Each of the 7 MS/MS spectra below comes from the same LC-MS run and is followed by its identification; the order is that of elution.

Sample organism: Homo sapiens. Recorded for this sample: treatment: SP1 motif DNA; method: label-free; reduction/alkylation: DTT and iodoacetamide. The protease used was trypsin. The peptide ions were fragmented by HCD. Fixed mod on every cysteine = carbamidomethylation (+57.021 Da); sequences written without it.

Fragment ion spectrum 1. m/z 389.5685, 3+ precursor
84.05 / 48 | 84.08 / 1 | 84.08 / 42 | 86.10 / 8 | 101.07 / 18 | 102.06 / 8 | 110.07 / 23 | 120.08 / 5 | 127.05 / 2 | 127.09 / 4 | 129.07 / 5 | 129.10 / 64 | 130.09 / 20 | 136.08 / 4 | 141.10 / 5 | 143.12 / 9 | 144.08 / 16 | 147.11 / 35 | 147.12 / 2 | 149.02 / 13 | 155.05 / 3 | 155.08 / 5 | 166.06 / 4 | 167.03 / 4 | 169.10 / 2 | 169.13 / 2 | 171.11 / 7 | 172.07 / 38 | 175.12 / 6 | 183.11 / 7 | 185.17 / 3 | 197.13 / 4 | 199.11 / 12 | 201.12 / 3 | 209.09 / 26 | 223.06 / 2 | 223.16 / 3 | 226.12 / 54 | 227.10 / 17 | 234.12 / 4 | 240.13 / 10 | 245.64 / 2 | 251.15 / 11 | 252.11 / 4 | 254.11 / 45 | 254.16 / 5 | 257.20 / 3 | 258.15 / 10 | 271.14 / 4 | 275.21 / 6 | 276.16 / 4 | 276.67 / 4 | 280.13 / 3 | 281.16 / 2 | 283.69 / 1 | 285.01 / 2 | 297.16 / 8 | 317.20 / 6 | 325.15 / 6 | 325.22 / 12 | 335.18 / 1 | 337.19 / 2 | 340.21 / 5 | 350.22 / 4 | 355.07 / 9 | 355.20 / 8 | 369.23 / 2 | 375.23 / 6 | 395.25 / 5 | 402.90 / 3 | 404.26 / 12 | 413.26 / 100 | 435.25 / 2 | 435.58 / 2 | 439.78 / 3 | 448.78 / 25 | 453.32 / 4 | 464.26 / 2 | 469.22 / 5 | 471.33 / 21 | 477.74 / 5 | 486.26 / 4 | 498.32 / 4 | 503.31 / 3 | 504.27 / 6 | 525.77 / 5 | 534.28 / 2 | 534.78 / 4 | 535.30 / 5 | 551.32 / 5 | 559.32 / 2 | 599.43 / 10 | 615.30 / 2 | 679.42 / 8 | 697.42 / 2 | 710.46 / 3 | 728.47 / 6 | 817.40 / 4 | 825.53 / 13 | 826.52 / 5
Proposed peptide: [Carbamyl]-QVAPEKPVKK [0.99]
Calculated monoisotopic mass: 1165.6819 Da
Bond coverage: 8 of 9
Species: Homo sapiens
Fragment annotation: {"E-H2O immonium": 84.05, "K-NH3 immonium": 84.08, "Q immonium": 101.07, "E immonium": 102.06, "y1-H2O": 129.10, "y1-NH3": 130.09, "a1": 144.08, "y1": 147.11, "b1": 172.07, "b2-NH3": 254.11, "y2-H2O": 257.20, "b2": 271.14, "y2": 275.21, "b3-NH3": 325.15, "internal KPV": 325.22, "internal PEK-H2O": 337.19, "internal PEK": 355.20, "y7-H2O^2": 404.26, "y7^2": 413.26, "y8-H2O^2": 439.78, "y8^2": 448.78, "y4-H2O": 453.32, "y4": 471.33, "y9^2": 498.32, "internal PEKPV": 551.32, "y5": 599.43, "internal PEKPVK": 679.42, "y6-H2O": 710.46, "y6": 728.47, "y7": 825.53}

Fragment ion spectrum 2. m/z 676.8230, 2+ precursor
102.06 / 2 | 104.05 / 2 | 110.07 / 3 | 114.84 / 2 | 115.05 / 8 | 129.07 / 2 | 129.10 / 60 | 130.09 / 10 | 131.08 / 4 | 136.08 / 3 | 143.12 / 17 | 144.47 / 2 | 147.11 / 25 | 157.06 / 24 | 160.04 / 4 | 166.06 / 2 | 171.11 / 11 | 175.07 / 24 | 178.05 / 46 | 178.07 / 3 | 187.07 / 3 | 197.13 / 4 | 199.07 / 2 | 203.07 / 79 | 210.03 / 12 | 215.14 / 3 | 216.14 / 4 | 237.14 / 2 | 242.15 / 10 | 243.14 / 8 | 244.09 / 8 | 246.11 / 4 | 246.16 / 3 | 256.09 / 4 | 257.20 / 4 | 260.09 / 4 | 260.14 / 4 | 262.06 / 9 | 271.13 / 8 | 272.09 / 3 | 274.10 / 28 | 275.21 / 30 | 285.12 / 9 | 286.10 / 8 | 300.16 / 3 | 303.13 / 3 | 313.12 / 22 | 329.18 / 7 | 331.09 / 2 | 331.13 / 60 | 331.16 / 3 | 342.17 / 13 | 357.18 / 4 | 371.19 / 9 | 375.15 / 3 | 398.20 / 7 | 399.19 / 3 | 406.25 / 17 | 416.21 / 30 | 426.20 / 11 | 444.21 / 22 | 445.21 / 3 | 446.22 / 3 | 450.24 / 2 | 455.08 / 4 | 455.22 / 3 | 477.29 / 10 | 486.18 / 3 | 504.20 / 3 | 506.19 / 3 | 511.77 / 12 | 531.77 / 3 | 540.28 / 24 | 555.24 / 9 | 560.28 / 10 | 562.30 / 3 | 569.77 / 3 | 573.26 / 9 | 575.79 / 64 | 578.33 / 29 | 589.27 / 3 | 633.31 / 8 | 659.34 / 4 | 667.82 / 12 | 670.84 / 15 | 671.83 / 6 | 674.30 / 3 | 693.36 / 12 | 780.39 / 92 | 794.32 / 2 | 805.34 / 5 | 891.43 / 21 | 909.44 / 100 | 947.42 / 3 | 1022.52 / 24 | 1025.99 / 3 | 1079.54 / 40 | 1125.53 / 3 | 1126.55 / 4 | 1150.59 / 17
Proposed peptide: SDAGLESDTAMKK [0.99]
Calculated monoisotopic mass: 1351.6289 Da
Bond coverage: 12 of 12
Species: Homo sapiens
Fragment annotation: {"E immonium": 102.06, "M immonium": 104.05, "internal AG": 129.07, "y1-H2O": 129.10, "y1-NH3": 130.09, "internal GL-CO": 143.12, "y1": 147.11, "internal GL": 171.11, "a2": 175.07, "internal DA": 187.07, "b2": 203.07, "internal LE-CO": 215.14, "internal AGL": 242.15, "internal LE": 243.14, "internal DAG": 244.09, "a3": 246.11, "b3-H2O": 256.09, "y2-H2O": 257.20, "internal MK": 260.14, "b3": 274.10, "y2": 275.21, "internal GLE": 300.16, "a4": 303.13, "b4-H2O": 313.12, "b4": 331.13, "internal DAGL": 357.18, "internal AGLE": 371.19, "internal SDTA": 375.15, "y3": 406.25, "a5": 416.21, "b5-H2O": 426.20, "b5": 444.21, "y8-H2O^2": 446.22, "y8^2": 455.22, "y4": 477.29, "y9^2": 511.77, "y10^2": 540.28, "b6-H2O": 555.24, "b6": 573.26, "y11^2": 575.79, "y5": 578.33, "y12^2": 633.31, "prec-H2O^2": 667.82, "y6": 693.36, "y7": 780.39, "y8-H2O": 891.43, "y8": 909.44, "y9": 1022.52, "y10": 1079.54, "y11": 1150.59}

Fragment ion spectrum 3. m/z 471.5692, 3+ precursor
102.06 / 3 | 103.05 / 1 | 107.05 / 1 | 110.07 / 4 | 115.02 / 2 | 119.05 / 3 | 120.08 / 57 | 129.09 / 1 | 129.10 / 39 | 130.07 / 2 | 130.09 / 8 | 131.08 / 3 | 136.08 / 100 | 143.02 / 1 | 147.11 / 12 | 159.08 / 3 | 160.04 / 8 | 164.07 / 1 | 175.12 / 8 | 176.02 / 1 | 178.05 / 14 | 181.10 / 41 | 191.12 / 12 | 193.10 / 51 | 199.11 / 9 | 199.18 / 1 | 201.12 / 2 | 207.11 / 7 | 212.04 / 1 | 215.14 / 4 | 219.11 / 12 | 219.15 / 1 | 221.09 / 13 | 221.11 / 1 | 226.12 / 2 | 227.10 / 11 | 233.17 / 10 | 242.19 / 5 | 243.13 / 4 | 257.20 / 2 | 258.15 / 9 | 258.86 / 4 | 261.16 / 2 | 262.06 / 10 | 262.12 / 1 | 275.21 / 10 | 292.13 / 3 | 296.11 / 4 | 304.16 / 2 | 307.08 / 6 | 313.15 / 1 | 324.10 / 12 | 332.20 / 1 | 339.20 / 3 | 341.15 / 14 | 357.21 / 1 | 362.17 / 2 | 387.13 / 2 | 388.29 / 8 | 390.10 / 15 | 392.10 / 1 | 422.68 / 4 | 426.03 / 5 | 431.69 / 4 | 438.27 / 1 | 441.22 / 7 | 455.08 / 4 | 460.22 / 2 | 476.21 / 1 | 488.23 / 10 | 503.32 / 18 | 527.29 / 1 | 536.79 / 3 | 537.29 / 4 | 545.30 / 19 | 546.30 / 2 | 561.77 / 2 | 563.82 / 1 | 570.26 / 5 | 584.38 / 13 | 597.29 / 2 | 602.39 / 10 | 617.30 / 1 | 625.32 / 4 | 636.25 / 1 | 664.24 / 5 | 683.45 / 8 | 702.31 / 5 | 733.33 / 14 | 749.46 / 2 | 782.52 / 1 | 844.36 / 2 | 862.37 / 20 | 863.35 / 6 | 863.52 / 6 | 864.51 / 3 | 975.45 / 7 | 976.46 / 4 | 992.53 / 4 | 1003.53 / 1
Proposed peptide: YCPENFVDIKK [0.99]
Calculated monoisotopic mass: 1411.6806 Da
Bond coverage: 8 of 10
Species: Homo sapiens
Fragment annotation: {"E immonium": 102.06, "F immonium": 120.08, "y1-H2O": 129.10, "y1-NH3": 130.09, "Y immonium": 136.08, "y1": 147.11, "y2-H2O": 257.20, "y2": 275.21, "a2": 296.11, "b2": 324.10, "internal PEN": 341.15, "internal DIK": 357.21, "internal FVD": 362.17, "internal CPE": 387.13, "y3": 388.29, "internal NFVD": 476.21, "y4": 503.32, "y9-NH3^2": 536.79, "y9^2": 545.30, "y5-H2O": 584.38, "y5": 602.39, "y10^2": 625.32, "b5": 664.24, "internal PENFVD": 702.31, "y6": 749.46}

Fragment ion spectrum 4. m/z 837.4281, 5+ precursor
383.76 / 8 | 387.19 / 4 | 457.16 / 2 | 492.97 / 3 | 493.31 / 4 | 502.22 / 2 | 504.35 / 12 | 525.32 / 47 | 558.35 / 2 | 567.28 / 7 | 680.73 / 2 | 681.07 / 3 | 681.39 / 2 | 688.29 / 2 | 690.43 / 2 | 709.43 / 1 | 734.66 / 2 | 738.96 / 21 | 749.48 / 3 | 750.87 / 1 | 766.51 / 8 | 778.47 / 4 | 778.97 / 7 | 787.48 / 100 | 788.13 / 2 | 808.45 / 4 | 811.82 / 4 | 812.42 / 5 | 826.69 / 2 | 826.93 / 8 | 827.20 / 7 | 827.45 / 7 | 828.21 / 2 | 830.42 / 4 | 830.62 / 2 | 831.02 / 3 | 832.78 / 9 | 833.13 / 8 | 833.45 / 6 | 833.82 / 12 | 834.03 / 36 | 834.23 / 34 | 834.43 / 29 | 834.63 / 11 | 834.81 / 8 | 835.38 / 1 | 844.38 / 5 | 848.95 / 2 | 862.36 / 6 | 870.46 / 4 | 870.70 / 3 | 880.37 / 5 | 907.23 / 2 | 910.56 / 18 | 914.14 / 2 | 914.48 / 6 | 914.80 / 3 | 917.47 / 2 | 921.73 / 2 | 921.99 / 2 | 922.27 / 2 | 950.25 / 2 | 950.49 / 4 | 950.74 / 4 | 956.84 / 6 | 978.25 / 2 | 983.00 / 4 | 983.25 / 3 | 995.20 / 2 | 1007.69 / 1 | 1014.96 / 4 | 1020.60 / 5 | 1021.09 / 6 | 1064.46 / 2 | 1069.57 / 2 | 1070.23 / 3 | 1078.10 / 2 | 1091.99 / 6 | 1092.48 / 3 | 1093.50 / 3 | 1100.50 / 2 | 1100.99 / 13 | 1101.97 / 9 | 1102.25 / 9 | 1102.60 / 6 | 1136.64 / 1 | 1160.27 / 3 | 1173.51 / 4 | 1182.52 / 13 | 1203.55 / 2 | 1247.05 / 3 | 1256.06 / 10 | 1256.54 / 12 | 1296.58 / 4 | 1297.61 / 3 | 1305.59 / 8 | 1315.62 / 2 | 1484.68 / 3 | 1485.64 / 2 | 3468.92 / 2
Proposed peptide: EKEN[Deamidated]GFSSPPQIKDEPEDDGYFVPPKEDIKPLKRPR [0.90]
Calculated monoisotopic mass: 4182.0910 Da
Bond coverage: 17 of 35
Species: Homo sapiens
Fragment annotation: {"y6^2": 383.76, "b3": 387.19, "internal PEDD": 457.16, "y12^3": 492.97, "y12^3 13C": 493.31, "b4": 502.22, "y8^2": 504.35, "y13^3": 525.32, "y14^3": 558.35, "internal PPKED": 567.28, "y17^3": 680.73, "y17^3 13C": 681.07, "b6-H2O": 688.29, "y11^2": 690.43, "y12^2": 738.96, "y6-NH3": 749.48, "y6": 766.51, "y13-H2O^2": 778.47, "y13-NH3^2": 778.97, "y13^2": 787.48, "y21^3": 832.78, "prec-H2O^5": 833.82, "prec-NH3^5": 834.03, "prec-NH3^5 13C": 834.23, "prec-NH3^5 13C2": 834.43, "prec-NH3^5 13C3": 834.63, "b15-H2O^2": 835.38, "b8-H2O": 862.36, "b8": 880.37, "y15^2": 910.56, "y23^3": 914.14, "y24^3": 956.84, "y8": 1007.69, "b18^2": 1014.96, "y17^2": 1020.60, "y27^3": 1069.57, "y18^2": 1078.10, "b20-H2O^2": 1091.99, "b20-NH3^2": 1092.48, "b20^2": 1100.99, "b21-H2O^2": 1173.51, "b21^2": 1182.52, "b22-H2O^2": 1247.05, "b22^2": 1256.06, "b23-H2O^2": 1296.58, "b12-H2O": 1297.61, "b23^2": 1305.59, "b12": 1315.62}

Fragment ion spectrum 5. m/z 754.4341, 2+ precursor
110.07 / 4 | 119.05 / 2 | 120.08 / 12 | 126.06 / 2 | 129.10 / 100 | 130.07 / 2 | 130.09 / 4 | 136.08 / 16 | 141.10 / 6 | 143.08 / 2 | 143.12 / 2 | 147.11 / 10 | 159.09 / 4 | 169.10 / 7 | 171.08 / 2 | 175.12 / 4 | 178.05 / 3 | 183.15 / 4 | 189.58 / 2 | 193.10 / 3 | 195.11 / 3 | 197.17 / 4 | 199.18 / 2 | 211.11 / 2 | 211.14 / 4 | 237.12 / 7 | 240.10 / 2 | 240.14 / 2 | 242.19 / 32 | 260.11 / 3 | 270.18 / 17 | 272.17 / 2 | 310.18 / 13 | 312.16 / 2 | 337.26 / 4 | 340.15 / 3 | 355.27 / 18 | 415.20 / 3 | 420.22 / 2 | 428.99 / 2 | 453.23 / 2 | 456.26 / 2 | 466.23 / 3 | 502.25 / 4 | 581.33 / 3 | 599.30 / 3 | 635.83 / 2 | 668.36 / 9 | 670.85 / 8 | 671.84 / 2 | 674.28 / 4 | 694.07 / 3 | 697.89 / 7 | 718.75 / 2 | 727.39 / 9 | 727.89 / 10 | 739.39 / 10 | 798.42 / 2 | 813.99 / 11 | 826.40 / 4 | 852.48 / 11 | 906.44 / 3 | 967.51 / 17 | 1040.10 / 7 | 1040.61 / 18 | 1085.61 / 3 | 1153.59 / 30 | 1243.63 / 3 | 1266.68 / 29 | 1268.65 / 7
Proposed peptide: LKLWDLASGTLYK [0.99]
Calculated monoisotopic mass: 1506.8446 Da
Bond coverage: 11 of 12
Species: Homo sapiens
Fragment annotation: {"y1-H2O": 129.10, "y1-NH3": 130.09, "Y immonium": 136.08, "y1": 147.11, "W immonium": 159.09, "b2": 242.19, "y2": 310.18, "b3-H2O": 337.26, "b3": 355.27, "y5": 581.33, "y6": 668.36, "y12^2": 697.89, "y7": 739.39, "y8": 852.48, "y9": 967.51, "b10": 1085.61, "y10": 1153.59, "y11": 1266.68}

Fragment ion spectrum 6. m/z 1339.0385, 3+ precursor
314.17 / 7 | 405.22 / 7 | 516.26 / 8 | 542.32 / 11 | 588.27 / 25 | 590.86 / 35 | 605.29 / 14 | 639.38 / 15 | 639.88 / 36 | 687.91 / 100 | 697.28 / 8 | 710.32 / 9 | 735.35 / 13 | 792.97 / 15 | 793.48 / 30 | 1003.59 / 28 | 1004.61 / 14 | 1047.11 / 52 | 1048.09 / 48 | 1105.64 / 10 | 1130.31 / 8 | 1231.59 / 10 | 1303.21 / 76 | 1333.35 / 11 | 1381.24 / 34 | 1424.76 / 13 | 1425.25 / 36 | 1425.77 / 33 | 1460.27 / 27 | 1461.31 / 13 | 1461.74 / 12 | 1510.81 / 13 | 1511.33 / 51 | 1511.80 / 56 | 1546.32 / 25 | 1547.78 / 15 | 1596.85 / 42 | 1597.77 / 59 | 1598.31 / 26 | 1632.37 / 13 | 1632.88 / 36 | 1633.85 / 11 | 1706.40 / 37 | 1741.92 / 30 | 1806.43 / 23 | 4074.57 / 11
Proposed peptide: QYLEAFATATASGVPNGEDSPPQVPLPPPPPPPPRPVAR [0.90]
Calculated monoisotopic mass: 4014.0640 Da
Bond coverage: 17 of 38
Species: Homo sapiens
Fragment annotation: {"internal LEA": 314.17, "b3": 405.22, "y10^2": 542.32, "b5-NH3": 588.27, "y11^2": 590.86, "b5": 605.29, "y12^2": 639.38, "y13^2": 687.91, "b6-NH3": 735.35, "y15^2": 792.97, "y19^2": 1003.59, "y20^2": 1047.11, "y25^2": 1303.21, "prec-NH3^3": 1333.35, "y27^2": 1381.24, "y28^2": 1424.76, "y29^2": 1460.27, "y30^2": 1510.81, "y31^2": 1546.32, "y32^2": 1596.85, "y33^2": 1632.37, "y33^2 13C": 1632.88}

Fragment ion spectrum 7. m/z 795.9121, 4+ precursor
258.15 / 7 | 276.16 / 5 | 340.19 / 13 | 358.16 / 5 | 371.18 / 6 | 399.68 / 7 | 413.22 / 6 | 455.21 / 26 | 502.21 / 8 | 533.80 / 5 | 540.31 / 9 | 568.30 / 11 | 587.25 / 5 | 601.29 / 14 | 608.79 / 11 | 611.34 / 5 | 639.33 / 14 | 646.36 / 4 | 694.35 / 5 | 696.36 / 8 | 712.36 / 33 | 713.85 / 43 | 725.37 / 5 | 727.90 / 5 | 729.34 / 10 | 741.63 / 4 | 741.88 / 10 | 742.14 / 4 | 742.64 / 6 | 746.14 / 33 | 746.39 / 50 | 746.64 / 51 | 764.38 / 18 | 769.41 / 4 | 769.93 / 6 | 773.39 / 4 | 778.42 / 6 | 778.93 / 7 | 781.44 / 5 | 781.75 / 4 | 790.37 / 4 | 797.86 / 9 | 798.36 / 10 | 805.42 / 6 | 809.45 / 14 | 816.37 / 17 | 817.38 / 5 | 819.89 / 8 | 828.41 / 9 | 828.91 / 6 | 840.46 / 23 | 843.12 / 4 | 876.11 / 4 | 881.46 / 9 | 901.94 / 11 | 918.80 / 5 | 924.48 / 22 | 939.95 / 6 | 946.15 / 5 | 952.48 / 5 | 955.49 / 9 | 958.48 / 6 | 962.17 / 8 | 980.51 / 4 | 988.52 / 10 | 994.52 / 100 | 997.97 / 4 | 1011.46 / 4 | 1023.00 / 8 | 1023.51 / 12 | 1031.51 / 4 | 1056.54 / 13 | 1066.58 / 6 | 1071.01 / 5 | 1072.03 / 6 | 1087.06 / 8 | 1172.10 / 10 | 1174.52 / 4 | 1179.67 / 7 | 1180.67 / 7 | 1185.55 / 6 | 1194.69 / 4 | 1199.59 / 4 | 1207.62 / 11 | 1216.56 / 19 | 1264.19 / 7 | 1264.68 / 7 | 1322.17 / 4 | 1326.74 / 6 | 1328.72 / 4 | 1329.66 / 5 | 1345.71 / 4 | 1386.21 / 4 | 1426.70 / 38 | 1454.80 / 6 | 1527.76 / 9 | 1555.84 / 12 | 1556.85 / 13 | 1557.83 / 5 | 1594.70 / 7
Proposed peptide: AQPLEDLAGLKELFQTPICTDKPTTHEK [0.99]
Calculated monoisotopic mass: 3179.6173 Da
Bond coverage: 22 of 27
Species: Homo sapiens
Fragment annotation: {"y2-H2O": 258.15, "y2": 276.16, "internal PLE": 340.19, "internal LED": 358.16, "internal PIC": 371.18, "y3": 413.22, "internal PLED": 455.21, "internal PLEDL": 568.30, "internal PICTD": 587.25, "y10^2": 608.79, "y16^3": 639.33, "y6-H2O": 694.35, "y6": 712.36, "y12^2": 713.85, "y26^4": 746.14, "y26^4 13C": 746.39, "y26^4 13C2": 746.64, "y13^2": 764.38, "y20^3": 781.75, "y21^3": 805.42, "y14-NH3^2": 819.89, "y14^2": 828.41, "y7": 840.46, "y22^3": 843.12, "y23^3": 881.46, "y15^2": 901.94, "y24^3": 924.48, "y8": 955.49, "y16^2": 958.48, "y25^3": 962.17, "y26^3": 994.52, "y17^2": 1023.00, "y9": 1056.54, "y18^2": 1087.06, "y20^2": 1172.10, "y21^2": 1207.62, "y10": 1216.56, "y11": 1329.66, "y24^2": 1386.21, "y12": 1426.70, "y13": 1527.76}